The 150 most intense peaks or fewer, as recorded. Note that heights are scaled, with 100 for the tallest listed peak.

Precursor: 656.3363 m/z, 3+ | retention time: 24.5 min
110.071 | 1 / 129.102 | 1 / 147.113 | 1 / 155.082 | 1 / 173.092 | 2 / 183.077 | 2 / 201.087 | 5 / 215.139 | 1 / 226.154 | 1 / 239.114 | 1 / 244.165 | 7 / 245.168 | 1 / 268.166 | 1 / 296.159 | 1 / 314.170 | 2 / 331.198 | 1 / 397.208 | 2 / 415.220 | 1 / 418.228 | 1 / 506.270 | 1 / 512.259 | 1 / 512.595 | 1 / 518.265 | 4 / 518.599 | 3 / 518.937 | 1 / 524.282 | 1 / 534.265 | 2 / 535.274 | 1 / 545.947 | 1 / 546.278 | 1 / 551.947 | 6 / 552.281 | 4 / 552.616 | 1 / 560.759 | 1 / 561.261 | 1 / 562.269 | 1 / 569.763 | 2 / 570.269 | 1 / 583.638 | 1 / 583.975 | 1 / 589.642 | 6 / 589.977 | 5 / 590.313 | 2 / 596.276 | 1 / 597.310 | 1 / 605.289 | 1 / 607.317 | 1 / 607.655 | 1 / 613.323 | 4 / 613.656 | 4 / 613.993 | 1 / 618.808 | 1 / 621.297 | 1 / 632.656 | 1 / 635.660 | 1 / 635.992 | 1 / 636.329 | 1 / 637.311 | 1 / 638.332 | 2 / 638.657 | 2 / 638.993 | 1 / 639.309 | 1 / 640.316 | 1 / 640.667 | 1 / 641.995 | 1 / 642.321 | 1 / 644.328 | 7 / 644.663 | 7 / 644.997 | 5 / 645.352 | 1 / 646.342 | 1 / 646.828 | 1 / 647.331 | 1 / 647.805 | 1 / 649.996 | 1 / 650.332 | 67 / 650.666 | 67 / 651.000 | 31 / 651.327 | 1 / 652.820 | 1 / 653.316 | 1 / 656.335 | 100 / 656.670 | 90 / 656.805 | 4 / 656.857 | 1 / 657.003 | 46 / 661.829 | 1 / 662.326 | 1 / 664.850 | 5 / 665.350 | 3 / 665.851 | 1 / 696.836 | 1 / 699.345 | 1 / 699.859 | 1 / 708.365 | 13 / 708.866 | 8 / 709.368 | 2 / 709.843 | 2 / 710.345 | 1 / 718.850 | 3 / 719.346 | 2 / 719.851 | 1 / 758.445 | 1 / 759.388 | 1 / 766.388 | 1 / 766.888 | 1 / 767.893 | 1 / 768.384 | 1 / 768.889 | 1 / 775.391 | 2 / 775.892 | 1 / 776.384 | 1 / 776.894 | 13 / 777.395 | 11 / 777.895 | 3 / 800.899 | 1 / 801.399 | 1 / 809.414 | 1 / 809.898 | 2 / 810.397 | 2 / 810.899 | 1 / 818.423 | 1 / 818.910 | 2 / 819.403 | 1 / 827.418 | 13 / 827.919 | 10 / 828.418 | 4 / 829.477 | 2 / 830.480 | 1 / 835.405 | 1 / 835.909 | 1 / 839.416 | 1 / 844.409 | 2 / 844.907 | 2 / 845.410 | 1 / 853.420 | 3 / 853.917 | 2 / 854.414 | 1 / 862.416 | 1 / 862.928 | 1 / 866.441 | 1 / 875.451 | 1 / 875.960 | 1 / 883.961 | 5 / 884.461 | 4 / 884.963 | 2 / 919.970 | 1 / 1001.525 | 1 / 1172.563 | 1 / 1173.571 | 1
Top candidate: EALTHSGNRGDALNLSSPK
Certainty: confident, 99%
Other contenders: nothing close
Modified residues: none
Calculated mass: 1965.9868 Da
Precursor neutral mass: 1965.987 Da
Residues whose order the peaks leave open: G7-R9, G10-D11
Assigned peaks:
y1 147.113
y2 244.165
y3 331.198
y4 418.228
y6 645.352
y7 758.445
y8 829.477
y10 1001.525
y13++ 664.850
y14++ 708.365
y15++ 776.894
y16++ 827.418
y16+++ 551.947
y17++ 883.961
y17+++ 589.642
y18+++ 613.323
b2 201.087
b3 314.170
b4 415.220
b6 639.309
b11++ 569.763
b12++ 605.289
b13++ 661.829
b14++ 718.850
b15++ 775.391
b16++ 818.910
b17++ 862.416
y1-H2O 129.102
y2-H2O 226.154
y14-NH3++ 699.859
y15-H2O++ 767.893
y15-NH3++ 768.384
y17-NH3++ 875.451
b2-H2O 183.077
b3-H2O 296.159
b4-H2O 397.208
b5-H2O 534.265
b6-H2O 621.297
b11-H2O++ 560.759
b12-H2O++ 596.276
b13-H2O++ 652.820
b14-H2O++ 709.843
b15-H2O++ 766.388
b16-H2O++ 809.898
b17-H2O++ 853.420
a2 173.092
p-H2O+++ 650.332
p+++ 656.335
LT internal 215.139
TH internal 239.114
Imm-H 110.071
y2 M+1 245.168
b5-H2O M+1 535.274
y16+++ M+1 552.281
y16+++ M+2 552.616
b11-H2O++ M+1 561.261
b11++ M+1 570.269
y17+++ M+1 589.977
y17+++ M+2 590.313
y18+++ M+1 613.656
y18+++ M+2 613.993
b6 M+1 640.316
p-H2O+++ M+1 650.666
p-H2O+++ M+2 651.000
b13-H2O++ M+1 653.316
p+++ M+1 656.670
p+++ M+2 657.003
b13++ M+1 662.326
y13++ M+1 665.350
y13++ M+2 665.851
y14++ M+1 708.866
y14++ M+2 709.368
b14-H2O++ M+1 710.345
b14++ M+1 719.346
b14++ M+2 719.851
b15-H2O++ M+1 766.888
y15-NH3++ M+1 768.889
b15++ M+1 775.892
y15++ M+1 777.395
y15++ M+2 777.895
b16-H2O++ M+1 810.397
b16-H2O++ M+2 810.899
y16++ M+1 827.919
y16++ M+2 828.418
y8 M+1 830.480
b17-H2O++ M+1 853.917
b17-H2O++ M+2 854.414
y17-NH3++ M+1 875.960
y17++ M+1 884.461
y17++ M+2 884.963

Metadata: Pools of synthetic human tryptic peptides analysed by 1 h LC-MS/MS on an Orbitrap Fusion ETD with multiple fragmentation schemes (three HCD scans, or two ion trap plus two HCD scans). Fragmentation mode: HCD. The peptides are synthetic standards.